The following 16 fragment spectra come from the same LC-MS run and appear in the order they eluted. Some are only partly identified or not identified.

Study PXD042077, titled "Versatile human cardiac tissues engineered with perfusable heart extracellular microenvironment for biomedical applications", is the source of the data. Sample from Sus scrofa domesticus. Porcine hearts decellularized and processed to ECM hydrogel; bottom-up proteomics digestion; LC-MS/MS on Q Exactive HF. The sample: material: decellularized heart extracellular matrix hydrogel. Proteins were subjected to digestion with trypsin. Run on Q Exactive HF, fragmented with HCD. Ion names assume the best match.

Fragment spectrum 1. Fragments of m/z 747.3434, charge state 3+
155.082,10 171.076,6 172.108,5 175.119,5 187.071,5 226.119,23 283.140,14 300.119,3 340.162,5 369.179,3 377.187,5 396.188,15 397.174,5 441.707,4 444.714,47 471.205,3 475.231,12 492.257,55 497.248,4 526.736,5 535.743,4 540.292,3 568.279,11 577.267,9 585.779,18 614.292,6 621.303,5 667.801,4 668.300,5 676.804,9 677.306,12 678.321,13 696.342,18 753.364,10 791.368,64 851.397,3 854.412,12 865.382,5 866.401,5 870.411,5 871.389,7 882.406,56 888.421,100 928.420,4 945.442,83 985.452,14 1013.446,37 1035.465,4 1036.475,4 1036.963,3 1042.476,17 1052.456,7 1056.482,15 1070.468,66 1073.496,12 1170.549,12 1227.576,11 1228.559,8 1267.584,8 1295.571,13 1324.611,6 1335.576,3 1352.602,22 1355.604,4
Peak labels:
y1 +R: 175.119
y4 +P[Oxidation]GF: 492.257
y5 +E: 621.303
y6 +G: 678.321
y7 +P[Oxidation]: 791.368
y7^2: 396.188
y8 +P: 888.421
y8^2: 444.714
y9 +G: 945.442
y10 +Q: 1073.496
y11 +P: 1170.549
y11^2: 585.779
y12 +G: 1227.576
y12^2: 614.292
b5: 497.248
b6 +A: 568.279
b7 +Q: 696.342
b8 +G: 753.364
b8^2: 377.187
b9 +E: 882.406
b9^2: 441.707
b10 +M: 1013.446
b11 +G: 1070.468
b11^2: 535.743
b13 +PQ: 1295.571
b14 +G: 1352.602
b14^2: 676.804
y4-NH3: 475.231
y8-H2O: 870.411
y8-NH3: 871.389
y9-NH3: 928.420
y10-NH3: 1056.482
y11-NH3^2: 577.267
b7-NH3^2: 340.162
b9-NH3: 865.382
b11-H2O: 1052.456
b11-H2O^2: 526.736
b14-NH3: 1335.576
b14-H2O^2: 667.801
a6: 540.292
a9: 854.412
a10: 985.452
a11: 1042.476
a13: 1267.584
a14: 1324.611
int GP: 155.082
int GP[Oxidation]: 171.076
int GE: 187.071
int PQ: 226.119
int GPQ: 283.140
int P[Oxidation]GE: 300.119
int PP[Oxidation]GE: 397.174
b14-H2O^2 isotope: 668.300
b14^2 isotope: 677.306
Best hit: RGP[Oxidation]P[Oxidation]GAQGEMGPQGPP[Oxidation]GEP[Oxidation]GFR
Certainty: 0.70

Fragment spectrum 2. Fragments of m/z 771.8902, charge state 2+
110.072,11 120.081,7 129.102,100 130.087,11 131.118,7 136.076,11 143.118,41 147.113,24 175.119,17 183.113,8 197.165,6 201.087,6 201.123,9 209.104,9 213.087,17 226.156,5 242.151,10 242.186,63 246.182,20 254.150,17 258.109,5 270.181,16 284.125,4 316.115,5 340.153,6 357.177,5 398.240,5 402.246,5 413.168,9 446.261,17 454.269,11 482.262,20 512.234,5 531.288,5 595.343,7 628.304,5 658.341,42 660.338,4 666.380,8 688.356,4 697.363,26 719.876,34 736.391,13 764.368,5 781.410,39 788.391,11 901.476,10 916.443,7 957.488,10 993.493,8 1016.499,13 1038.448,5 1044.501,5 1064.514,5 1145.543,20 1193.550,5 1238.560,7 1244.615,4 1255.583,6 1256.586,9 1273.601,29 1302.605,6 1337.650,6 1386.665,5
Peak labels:
y1 +R: 175.119
y3 +QV: 402.246
y4 +E: 531.288
y6 +EQ: 788.391
y7 +L: 901.476
y8 +D: 1016.499
y9 +E: 1145.543
y10 +Q: 1273.601
b2 +[Carbamidomethyl]-VL: 270.181
b3 +Q: 398.240
y10-H2O: 1255.583
y10-NH3: 1256.586
y10-H2O^2: 628.304
a1: 129.102
a2: 242.186
int EQV: 357.177
Best hit: [Carbamidomethyl]-VLQEDLEQEQVR
Certainty: 0.55

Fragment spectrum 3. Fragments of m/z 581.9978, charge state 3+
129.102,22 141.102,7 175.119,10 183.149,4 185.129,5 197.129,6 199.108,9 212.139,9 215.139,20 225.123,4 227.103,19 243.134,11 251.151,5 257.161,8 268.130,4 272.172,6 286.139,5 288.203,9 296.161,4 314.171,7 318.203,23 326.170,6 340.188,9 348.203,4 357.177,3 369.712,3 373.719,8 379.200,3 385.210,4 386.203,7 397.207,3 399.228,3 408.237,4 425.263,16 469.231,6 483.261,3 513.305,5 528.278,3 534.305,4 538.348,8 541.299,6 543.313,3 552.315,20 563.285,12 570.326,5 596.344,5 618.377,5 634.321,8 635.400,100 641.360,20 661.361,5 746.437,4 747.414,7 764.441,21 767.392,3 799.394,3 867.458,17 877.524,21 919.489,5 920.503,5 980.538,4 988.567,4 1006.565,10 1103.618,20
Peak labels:
y1 +R: 175.119
y2 +L: 288.203
y3 +H: 425.263
y4 +L: 538.348
y5 +P: 635.400
y5^2: 318.203
y6 +E: 764.441
y7 +L: 877.524
y8 +E: 1006.565
y9 +P: 1103.618
y9^2: 552.315
b2 +[Carbamidomethyl]-AK: 257.161
b3 +E: 386.203
b5 +IA: 570.326
b6 +A: 641.360
b7^2 +P: 369.712
b8 +E: 867.458
b9 +L: 980.538
y3-NH3: 408.237
y5-NH3: 618.377
y6-H2O: 746.437
y6-NH3: 747.414
y6-H2O^2: 373.719
y8-H2O: 988.567
y9-H2O^2: 543.313
int IA: 185.129
int PE-CO: 199.108
int EI-CO: 215.139
int EI-H2O: 225.123
int PE: 227.103
int EI: 243.134
int LH: 251.151
int EIA-H2O: 296.161
int EIA: 314.171
int PEL: 340.188
int PLH: 348.203
int EIAA: 385.210
int PELE: 469.231
Best hit: [Carbamidomethyl]-AKEIAAPELEPLHLR
Certainty: 0.75

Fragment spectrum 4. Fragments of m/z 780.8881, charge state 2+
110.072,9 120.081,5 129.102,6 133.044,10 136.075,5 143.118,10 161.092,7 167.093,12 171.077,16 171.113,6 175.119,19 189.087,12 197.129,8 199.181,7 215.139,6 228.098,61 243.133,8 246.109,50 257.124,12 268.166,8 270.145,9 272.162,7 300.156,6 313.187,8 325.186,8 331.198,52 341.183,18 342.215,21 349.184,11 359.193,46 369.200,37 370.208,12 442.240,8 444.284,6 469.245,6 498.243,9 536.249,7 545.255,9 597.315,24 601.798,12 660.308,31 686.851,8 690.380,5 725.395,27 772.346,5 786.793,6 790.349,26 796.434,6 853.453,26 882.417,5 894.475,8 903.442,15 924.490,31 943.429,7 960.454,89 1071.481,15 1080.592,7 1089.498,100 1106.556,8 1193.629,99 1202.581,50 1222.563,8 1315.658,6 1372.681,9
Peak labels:
y1 +R: 175.119
y2 +H[Carbamidomethyl]: 369.200
y3 +E: 498.243
y5 +EY: 790.349
y6 +L: 903.442
y7 +G: 960.454
y8 +E: 1089.498
y8^2: 545.255
y9 +I: 1202.581
y9^2: 601.798
y10 +L: 1315.658
y11 +G: 1372.681
y11^2: 686.851
b2 +ST: 189.087
b3 +G: 246.109
b4 +L: 359.193
y5-H2O: 772.346
y7-NH3: 943.429
y8-H2O: 1071.481
y8-H2O^2: 536.249
b2-H2O: 171.077
b3-H2O: 228.098
b4-H2O: 341.183
a2: 161.092
a4: 331.198
int GL-CO: 143.118
int GL: 171.113
int IE-CO: 215.139
int IE: 243.133
int TGL: 272.162
int IEG: 300.156
immonium H: 110.072
immonium Y: 136.075
Best hit: STGLIEGLEYEH[Carbamidomethyl]R
Certainty: 0.75

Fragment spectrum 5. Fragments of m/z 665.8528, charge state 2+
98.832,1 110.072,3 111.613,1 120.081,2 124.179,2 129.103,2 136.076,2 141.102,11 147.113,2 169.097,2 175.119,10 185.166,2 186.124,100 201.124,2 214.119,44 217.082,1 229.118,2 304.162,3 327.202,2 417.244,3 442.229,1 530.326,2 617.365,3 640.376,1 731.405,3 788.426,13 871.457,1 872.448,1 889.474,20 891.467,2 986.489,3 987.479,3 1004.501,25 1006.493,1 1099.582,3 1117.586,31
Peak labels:
y1 +R: 175.119
y2 +E: 304.162
y3 +I: 417.244
y4 +L: 530.326
y5 +S: 617.365
y6 +N: 731.405
y7 +G: 788.426
y8 +T: 889.474
y9 +D: 1004.501
y10 +I: 1117.586
b2 +[Carbamidomethyl]-GV: 214.119
b3 +I: 327.202
b4 +D: 442.229
y8-H2O: 871.457
y8-NH3: 872.448
y9-H2O: 986.489
y9-NH3: 987.479
y10-H2O: 1099.582
a2: 186.124
int SL: 201.124
int DT: 217.082
int ID: 229.118
Best hit: [Carbamidomethyl]-GVIDTGNSLIER
Certainty: 0.70

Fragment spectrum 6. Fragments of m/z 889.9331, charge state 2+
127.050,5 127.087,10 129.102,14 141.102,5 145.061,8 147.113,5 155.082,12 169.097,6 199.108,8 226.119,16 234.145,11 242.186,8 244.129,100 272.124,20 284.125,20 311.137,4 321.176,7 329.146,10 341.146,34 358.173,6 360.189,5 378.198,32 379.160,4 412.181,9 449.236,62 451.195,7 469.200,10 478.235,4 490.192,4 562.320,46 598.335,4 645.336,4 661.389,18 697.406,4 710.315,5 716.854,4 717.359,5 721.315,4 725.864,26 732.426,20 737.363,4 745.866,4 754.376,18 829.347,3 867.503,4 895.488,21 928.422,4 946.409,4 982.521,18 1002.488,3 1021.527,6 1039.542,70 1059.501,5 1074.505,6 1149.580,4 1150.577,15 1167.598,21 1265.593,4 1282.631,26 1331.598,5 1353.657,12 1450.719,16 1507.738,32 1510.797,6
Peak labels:
y1 +K: 147.113
y2 +S: 234.145
y3 +S: 321.176
y4 +G: 378.198
y5 +A: 449.236
y6 +I: 562.320
y7 +V: 661.389
y8 +A: 732.426
y9 +Y: 895.488
y10 +S: 982.521
y11 +G: 1039.542
y12 +Q: 1167.598
y13 +D: 1282.631
y14 +A: 1353.657
y15 +P: 1450.719
y15^2: 725.864
y16 +G: 1507.738
y16^2: 754.376
b2 +[Carbamidomethyl]-DV: 272.124
b3 +G: 329.146
y1-H2O: 129.102
y4-H2O: 360.189
y11-H2O: 1021.527
y12-H2O: 1149.580
y12-NH3: 1150.577
y13-NH3: 1265.593
y15-H2O^2: 716.854
y16-NH3^2: 745.866
b3-H2O: 311.137
a1: 145.061
a2: 244.129
int GP-CO: 127.087
int PA-CO: 141.102
int GP: 155.082
int PA: 169.097
int GPA: 226.119
int PAD: 284.125
int GPAD: 341.146
int GSYA: 379.160
int PADQ: 412.181
y15-H2O^2 isotope: 717.359
Best hit: [Carbamidomethyl]-DVGPADQGSYAVIAGSSK
Certainty: 0.45
Alternatives: D[Carbamidomethyl]VGPADQGSYAVIAGSSK, 0.15
These differ only in where the modification sits.

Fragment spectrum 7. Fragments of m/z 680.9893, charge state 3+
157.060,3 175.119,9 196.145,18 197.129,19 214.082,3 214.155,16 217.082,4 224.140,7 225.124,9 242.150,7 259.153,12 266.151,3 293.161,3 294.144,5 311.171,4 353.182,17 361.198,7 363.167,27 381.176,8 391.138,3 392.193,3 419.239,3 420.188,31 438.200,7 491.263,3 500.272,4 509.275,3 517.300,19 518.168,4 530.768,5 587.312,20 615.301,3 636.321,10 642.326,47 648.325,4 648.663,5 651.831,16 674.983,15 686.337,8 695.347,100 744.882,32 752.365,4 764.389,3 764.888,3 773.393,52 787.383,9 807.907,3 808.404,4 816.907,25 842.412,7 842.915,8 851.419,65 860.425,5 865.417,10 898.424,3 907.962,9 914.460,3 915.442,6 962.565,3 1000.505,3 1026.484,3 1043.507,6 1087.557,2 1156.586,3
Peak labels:
y1 +R: 175.119
y2 +W: 361.198
y3 +R: 517.300
y3^2: 259.153
y8^2: 530.768
y9^2 +I: 587.312
y10^2 +E: 651.831
y11^2 +S: 695.347
y12^2 +V: 744.882
y13^2 +G: 773.393
y14^2 +S: 816.907
b2 +QL: 242.150
y3-NH3: 500.272
y4-NH3: 615.301
y5-NH3: 686.337
y6-NH3: 787.383
y7-H2O: 914.460
y7-NH3: 915.442
y8-NH3: 1043.507
y9-NH3: 1156.586
y13-H2O^2: 764.389
y14-H2O^2: 807.907
y15-H3PO4^2: 851.419
y16-H3PO4^2: 907.962
b2-H2O: 224.140
b2-NH3: 225.124
b3-H3PO4: 311.171
b3-H2O: 391.138
a2: 214.155
precursor-H3PO4^3: 648.325
precursor-H2O^3: 674.983
int SE: 217.082
precursor-H3PO4^3 isotope: 648.663
y13-H2O^2 isotope: 764.888
y14-H2O^2 isotope: 808.404
Best hit: QLS[Phospho]SGVSEIQQTADRWR
Certainty: 0.95
Alternatives: QLSS[Phospho]GVSEIQQTADRWR, 0.05
These differ only in where the modification sits.
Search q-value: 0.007
Stretches of unproven order: Q1-L2, Q10-D14

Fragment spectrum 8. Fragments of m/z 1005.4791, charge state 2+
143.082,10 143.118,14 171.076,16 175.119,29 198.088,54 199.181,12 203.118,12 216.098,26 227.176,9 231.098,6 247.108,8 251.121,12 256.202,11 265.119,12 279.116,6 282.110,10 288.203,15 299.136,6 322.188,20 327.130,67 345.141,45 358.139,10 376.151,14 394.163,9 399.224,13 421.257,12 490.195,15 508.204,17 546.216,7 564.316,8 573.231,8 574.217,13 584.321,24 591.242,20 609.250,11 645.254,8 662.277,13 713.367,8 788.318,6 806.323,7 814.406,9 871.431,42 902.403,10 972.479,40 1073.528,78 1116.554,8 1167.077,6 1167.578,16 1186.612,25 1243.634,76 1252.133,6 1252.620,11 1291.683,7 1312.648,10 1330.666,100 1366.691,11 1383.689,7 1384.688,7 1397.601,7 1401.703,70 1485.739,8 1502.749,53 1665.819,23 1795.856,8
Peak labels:
y1 +R: 175.119
y2 +F: 322.188
y3 +V: 421.257
y4 +Y: 584.321
y5 +E: 713.367
y6 +T: 814.406
y7 +G: 871.431
y8 +T: 972.479
y9 +T: 1073.528
y10 +L: 1186.612
y11 +G: 1243.634
y12 +S: 1330.666
y13 +A: 1401.703
y14 +T: 1502.749
y15 +Y: 1665.819
b2 +[Carbamidomethyl]-GT: 216.098
b3 +E: 345.141
b4 +Y: 508.204
b5 +T: 609.250
y12-H2O: 1312.648
y13-H2O: 1383.689
y13-NH3: 1384.688
b2-H2O: 198.088
b3-H2O: 327.130
b4-H2O: 490.195
b5-H2O: 591.242
b6-H2O: 662.277
int TE: 231.098
int YT-H2O: 247.108
int YT: 265.119
int TEY-H2O: 376.151
int TEY: 394.163
Best hit: [Carbamidomethyl]-GTEYTASGLTTGTEYVFR
Certainty: 0.70

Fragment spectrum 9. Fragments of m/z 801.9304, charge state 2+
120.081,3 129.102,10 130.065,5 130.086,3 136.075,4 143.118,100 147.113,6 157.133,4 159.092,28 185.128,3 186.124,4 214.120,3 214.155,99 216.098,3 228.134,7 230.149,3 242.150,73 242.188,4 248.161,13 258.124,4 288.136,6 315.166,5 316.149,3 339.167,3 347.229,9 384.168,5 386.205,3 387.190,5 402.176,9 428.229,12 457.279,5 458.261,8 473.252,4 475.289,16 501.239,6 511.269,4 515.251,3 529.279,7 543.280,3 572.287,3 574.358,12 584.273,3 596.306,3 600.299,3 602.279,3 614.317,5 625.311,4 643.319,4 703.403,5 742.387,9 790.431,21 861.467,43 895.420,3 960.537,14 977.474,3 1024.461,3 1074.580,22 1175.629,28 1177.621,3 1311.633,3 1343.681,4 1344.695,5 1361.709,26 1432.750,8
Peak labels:
y1 +K: 147.113
y2 +T: 248.161
y3 +V: 347.229
y4 +Q: 475.289
y5 +V: 574.358
y6 +E: 703.403
y7 +S: 790.431
y8 +A: 861.467
y9 +V: 960.537
y10 +N: 1074.580
y11 +T: 1175.629
y12 +W: 1361.709
y13 +A: 1432.750
b2 +[Carbamidomethyl]-LA: 242.150
b3 +W: 428.229
b4 +T: 529.279
b5 +N: 643.319
b6 +V: 742.387
y1-H2O: 129.102
y1-NH3: 130.086
y2-H2O: 230.149
y4-H2O: 457.279
y4-NH3: 458.261
b4-H2O: 511.269
b5-H2O: 625.311
a1: 143.118
a2: 214.155
int NV-CO: 186.124
int NV: 214.120
int TN: 216.098
int VQ: 228.134
int AW: 258.124
int WT: 288.136
int TNV: 315.166
int SEV: 316.149
int WTN-H2O: 384.168
int TNVA: 386.205
int VASE: 387.190
int WTN: 402.176
immonium W: 159.092
Best hit: [Carbamidomethyl]-LAWTNVASEVQVTK
Certainty: 0.85
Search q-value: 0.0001
Stretches of unproven order: none

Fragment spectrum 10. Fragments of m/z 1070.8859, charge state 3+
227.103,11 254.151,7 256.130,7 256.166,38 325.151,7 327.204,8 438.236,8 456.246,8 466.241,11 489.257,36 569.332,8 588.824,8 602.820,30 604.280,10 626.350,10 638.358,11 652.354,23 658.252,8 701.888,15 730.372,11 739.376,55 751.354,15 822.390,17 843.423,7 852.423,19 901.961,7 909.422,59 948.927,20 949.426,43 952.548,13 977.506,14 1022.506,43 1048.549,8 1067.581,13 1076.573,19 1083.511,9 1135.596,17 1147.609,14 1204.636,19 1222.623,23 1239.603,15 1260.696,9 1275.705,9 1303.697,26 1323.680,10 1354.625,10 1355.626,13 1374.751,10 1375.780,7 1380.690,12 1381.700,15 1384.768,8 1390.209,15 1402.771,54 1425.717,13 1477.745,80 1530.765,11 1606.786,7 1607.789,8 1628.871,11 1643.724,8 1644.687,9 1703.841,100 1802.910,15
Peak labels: no assignments
Best hit: no peptide assigned

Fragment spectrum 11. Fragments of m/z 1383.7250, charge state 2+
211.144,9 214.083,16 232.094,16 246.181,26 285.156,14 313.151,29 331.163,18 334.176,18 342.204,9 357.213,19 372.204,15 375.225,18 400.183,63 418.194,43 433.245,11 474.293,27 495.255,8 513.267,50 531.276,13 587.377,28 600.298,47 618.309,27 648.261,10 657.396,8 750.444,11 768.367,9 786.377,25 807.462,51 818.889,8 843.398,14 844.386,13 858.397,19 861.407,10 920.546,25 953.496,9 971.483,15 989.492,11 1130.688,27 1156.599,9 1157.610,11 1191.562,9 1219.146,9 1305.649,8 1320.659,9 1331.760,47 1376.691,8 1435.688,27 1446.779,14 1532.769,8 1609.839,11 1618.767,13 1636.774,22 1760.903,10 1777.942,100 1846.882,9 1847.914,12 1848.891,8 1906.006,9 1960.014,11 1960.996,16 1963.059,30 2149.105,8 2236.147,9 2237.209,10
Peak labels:
y2 +VK: 246.181
y3 +E: 375.225
y4 +V: 474.293
y5 +L: 587.377
y6 +Y: 750.444
y7 +G: 807.462
y8 +I: 920.546
y10 +PI: 1130.688
y13 +GGS: 1331.760
y14 +D: 1446.779
y15 +Y: 1609.839
y17 +PA: 1777.942
y18 +K: 1906.006
y19 +G: 1963.059
y20 +W: 2149.105
y21 +S: 2236.147
b2 +[Carbamidomethyl]-SS: 232.094
b3 +V: 331.163
b4 +S: 418.194
b5 +L: 531.276
b6 +S: 618.309
b8 +WG: 861.407
b9 +K: 989.492
b11 +PA: 1157.610
b12 +Y: 1320.659
b13 +D: 1435.688
b16 +GGS: 1636.774
b16^2: 818.889
b18 +PI: 1846.882
b19 +I: 1960.014
y3-H2O: 357.213
y17-NH3: 1760.903
b2-H2O: 214.083
b3-H2O: 313.151
b4-H2O: 400.183
b5-H2O: 513.267
b6-H2O: 600.298
b7-H2O: 786.377
b8-H2O: 843.398
b9-H2O: 971.483
b16-H2O: 1618.767
b17-H2O^2: 858.397
int PI: 211.144
int IGY: 334.176
int LVE: 342.204
int WGK: 372.204
int GYLV: 433.245
int PIIGYL: 657.396
Best hit: [Carbamidomethyl]-SSVSLSWGKPAYDGGSPIIGYLVEVK
Certainty: 0.75

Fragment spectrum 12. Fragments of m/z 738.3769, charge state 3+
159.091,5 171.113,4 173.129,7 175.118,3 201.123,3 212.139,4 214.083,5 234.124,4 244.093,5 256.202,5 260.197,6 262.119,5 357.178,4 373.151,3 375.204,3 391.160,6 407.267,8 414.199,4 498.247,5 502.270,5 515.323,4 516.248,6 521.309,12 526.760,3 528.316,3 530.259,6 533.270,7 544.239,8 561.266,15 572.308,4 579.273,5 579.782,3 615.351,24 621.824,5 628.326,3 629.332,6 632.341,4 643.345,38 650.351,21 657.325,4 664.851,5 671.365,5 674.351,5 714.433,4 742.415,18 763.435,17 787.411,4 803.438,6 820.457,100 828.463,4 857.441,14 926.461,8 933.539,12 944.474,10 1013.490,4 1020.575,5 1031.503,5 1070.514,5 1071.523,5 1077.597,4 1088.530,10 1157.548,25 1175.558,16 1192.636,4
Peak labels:
y2 +IK: 260.197
y3 +F: 407.267
y4 +N: 521.309
y5 +E: 650.351
y6 +L: 763.435
y7 +G: 820.457
y8 +I: 933.539
y9 +S: 1020.575
y10 +G: 1077.597
b2 +[Carbamidomethyl]-AD: 244.093
b3 +I: 357.178
y5-H2O: 632.341
y7-NH3: 803.438
int IG: 171.113
int SI-CO: 173.129
int SI: 201.123
int NF-CO: 234.124
int NF: 262.119
int ENF-H2O: 373.151
int NFI: 375.204
int ENF: 391.160
int GLEN: 414.199
Best hit: [Carbamidomethyl]-ADIMFLVDSSGSIGLENFIK
Certainty: 0.75

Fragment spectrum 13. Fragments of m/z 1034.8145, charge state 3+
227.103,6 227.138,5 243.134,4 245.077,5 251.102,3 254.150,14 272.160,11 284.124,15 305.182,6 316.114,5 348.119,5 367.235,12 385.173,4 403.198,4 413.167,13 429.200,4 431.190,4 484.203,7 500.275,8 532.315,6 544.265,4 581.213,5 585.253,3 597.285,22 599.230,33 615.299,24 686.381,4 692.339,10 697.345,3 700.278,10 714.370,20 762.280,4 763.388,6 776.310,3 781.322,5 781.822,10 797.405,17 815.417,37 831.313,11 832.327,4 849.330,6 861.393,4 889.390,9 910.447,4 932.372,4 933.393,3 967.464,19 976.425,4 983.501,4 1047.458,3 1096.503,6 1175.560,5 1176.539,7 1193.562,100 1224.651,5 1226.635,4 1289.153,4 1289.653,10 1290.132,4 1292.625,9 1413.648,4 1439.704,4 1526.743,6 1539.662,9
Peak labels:
y3 +SAK: 305.182
y5 +NL: 532.315
y6 +C[Carbamidomethyl]: 692.339
y7 +A: 763.388
y8 +F: 910.447
y9 +G: 967.464
y10 +E: 1096.503
y11 +P: 1193.562
y11^2: 597.285
y12 +V: 1292.625
y13 +F: 1439.704
y14 +S: 1526.743
b2 +[Carbamidomethyl]-LT: 272.160
b4 +ID: 500.275
b5 +D: 615.299
b6 +V: 714.370
b7 +T: 815.417
b9 +PA: 983.501
b13: 1413.648
y11-H2O: 1175.560
y11-NH3: 1176.539
b2-H2O: 254.150
b3-H2O: 367.235
b7-H2O: 797.405
int PE: 227.103
int DE: 245.077
int YS: 251.102
int PAD: 284.124
int ADE: 316.114
int TPAD: 385.173
int PADE: 413.167
int PEGF: 431.190
int PADEA: 484.203
int PADEAD: 599.230
Best hit: [Carbamidomethyl]-LTIDDVTPADEADYSFVPEGFAC[Carbamidomethyl]NLSAK
Certainty: 0.75

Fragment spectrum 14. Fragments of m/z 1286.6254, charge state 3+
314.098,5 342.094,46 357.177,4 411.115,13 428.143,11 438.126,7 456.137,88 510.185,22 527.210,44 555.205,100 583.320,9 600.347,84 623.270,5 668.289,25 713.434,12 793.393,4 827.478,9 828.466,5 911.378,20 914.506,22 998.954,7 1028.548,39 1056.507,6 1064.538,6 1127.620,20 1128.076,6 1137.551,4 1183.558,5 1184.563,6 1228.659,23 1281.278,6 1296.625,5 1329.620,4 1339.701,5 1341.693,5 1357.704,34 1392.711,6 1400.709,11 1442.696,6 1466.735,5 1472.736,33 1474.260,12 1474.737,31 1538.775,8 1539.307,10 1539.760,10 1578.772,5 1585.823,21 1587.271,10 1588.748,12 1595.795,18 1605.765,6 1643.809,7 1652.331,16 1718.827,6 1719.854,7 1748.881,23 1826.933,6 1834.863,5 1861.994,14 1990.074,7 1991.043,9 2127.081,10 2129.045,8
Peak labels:
y5: 600.347
y6 +I: 713.434
y7 +N: 827.478
y8 +S: 914.506
y9 +N: 1028.548
y10 +V: 1127.620
y11 +T: 1228.659
y12 +E: 1357.704
y13 +D: 1472.736
y14 +I: 1585.823
y15 +Y: 1748.881
y18 +HQL: 2127.081
y24^2: 1400.709
y25^2 +F: 1474.260
y26^2 +E: 1538.775
y27^2 +N: 1595.795
y28^2 +I: 1652.331
b3 +DN[Ammonia-loss]E: 342.094
b4 +N: 456.137
b5 +V: 555.205
b6 +I: 668.289
b8 +NE: 911.378
b17^2: 998.954
y5-NH3: 583.320
y12-H2O: 1339.701
y27-NH3^2: 1587.271
y28-NH3^2: 1643.809
b4-H2O: 438.126
b20-H2O^2: 1184.563
a3: 314.098
a4: 428.143
a5: 527.210
int INE: 357.177
Best hit: DN[Ammonia-loss]ENVINEFSSELEKHQLYIDETVNSNIPTNLR
Certainty: 0.70

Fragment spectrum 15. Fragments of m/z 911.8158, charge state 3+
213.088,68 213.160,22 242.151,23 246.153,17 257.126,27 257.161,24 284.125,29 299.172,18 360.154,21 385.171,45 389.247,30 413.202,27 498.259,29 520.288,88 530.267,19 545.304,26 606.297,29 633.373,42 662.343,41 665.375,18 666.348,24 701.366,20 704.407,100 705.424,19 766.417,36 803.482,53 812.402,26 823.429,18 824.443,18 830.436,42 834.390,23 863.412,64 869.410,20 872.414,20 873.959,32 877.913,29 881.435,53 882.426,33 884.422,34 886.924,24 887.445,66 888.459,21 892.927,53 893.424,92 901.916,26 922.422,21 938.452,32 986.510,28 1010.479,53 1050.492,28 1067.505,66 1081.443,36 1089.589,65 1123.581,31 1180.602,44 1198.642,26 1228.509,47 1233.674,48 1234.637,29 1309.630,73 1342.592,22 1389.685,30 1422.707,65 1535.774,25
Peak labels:
y3 +TLR: 389.247
y6 +TFE: 766.417
y7 +D: 881.435
y8 +E[Carbamidomethyl]: 1067.505
y9 +I: 1180.602
y10 +E: 1309.630
y11 +I: 1422.707
y12 +I: 1535.774
b2 +VI: 213.160
b11: 1198.642
y7-H2O: 863.412
y8-NH3: 1050.492
y13-H2O^2: 823.429
y14-H2O^2: 887.445
b8-NH3: 812.402
Best hit: VISTVTNNIQQIIEIE[Carbamidomethyl]DTFETLR
Certainty: 0.20
Alternatives: VISTVTNNIQQIIE[Carbamidomethyl]IEDTFETLR, 0.10
These differ only in where the modification sits.

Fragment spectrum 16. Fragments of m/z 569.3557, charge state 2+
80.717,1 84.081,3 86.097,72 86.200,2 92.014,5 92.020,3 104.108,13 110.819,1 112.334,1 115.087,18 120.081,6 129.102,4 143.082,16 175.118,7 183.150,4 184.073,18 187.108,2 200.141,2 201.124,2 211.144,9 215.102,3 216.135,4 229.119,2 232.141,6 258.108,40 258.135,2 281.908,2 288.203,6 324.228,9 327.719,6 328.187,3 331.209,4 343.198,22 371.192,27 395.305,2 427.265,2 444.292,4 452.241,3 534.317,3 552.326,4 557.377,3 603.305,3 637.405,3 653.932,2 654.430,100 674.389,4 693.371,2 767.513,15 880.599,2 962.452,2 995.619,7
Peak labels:
y1 +R: 175.118
y2 +G: 232.141
y3 +V: 331.209
y4 +L: 444.292
y5 +L: 557.377
y6 +P: 654.430
y6^2: 327.719
y7 +L: 767.513
y8 +L: 880.599
y9 +D: 995.619
b1 +[Carbamyl]-V: 143.082
b2 +D: 258.108
b3 +L: 371.192
y4-NH3: 427.265
y6-NH3: 637.405
a1: 115.087
a3: 343.198
int LP-CO: 183.150
int DL-CO: 201.124
int LP: 211.144
int DL: 229.119
int LLP: 324.228
immonium L/I: 86.097
Best hit: [Carbamyl]-VDLLPLLVGR
Certainty: 0.85
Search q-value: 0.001
Source protein: Protein-glutamine gamma-glutamyltransferase 2 (TGM2, A0A0B8RZZ6)
Stretches of unproven order: none